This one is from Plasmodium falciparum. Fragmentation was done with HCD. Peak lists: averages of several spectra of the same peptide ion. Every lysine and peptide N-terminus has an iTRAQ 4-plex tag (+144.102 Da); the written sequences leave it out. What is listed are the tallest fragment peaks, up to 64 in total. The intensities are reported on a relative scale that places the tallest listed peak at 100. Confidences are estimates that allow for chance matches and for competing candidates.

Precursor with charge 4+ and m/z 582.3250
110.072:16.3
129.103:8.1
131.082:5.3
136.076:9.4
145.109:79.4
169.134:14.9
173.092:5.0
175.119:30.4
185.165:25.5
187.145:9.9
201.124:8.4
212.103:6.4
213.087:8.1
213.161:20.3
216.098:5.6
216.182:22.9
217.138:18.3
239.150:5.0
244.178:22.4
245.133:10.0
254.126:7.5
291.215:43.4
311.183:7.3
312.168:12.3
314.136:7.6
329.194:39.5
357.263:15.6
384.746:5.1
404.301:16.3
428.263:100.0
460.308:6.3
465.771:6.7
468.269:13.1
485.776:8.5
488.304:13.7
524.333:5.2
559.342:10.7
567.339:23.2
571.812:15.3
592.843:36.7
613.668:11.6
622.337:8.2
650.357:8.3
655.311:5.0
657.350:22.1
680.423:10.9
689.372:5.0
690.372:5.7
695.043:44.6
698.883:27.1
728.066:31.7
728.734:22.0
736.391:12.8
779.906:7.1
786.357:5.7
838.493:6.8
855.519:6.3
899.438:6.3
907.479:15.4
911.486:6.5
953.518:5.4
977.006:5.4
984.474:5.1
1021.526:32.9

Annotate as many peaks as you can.
145.11 intact tag; 173.09 AT internal; 175.12 y1; 185.17 LV-CO internal; 213.09 PD internal; 213.16 LV internal; 216.10 TN internal; 216.18 a1; 217.14 LM-CO internal; 244.18 b1; 245.13 LM internal; 311.18 y3-H2O; 312.17 y3-NH3; 314.14 PDT internal; 329.19 y3; 357.26 b2; 384.75 y7^2; 428.26 y8^2; 460.31 a3; 465.77 b7^2; 468.27 y4-NH3; 485.78 y9^2; 488.30 b3; 559.34 b4; 567.34 y5-NH3; 571.81 b9^2; 592.84 y11^2; 613.67 y17^3; 622.34 b10^2; 650.36 y12^2; 657.35 y18^3; 680.42 y6-NH3; 690.37 y13-NH3^2; 695.04 y19^3; 698.88 y13^2; 736.39 b12^2; 779.91 b13^2; 838.49 y8-NH3; 855.52 y8; 911.49 y17-NH3^2; 953.52 y9-NH3; 977.01 y18-NH3^2

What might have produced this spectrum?
VLMATNRPDTLDSALVRPGR (confidence 99%)

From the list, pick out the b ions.
b1, b2, b3, b4, b7, b9, b10, b12 and b13.

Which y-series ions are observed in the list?
y1, y3, y7, y8, y9, y11, y12, y13, y17, y18 and y19.

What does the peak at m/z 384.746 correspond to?
The annotation at m/z 384.746 is y7^2, which stands for the last 7 residues (ALVRPGR), charge 2+.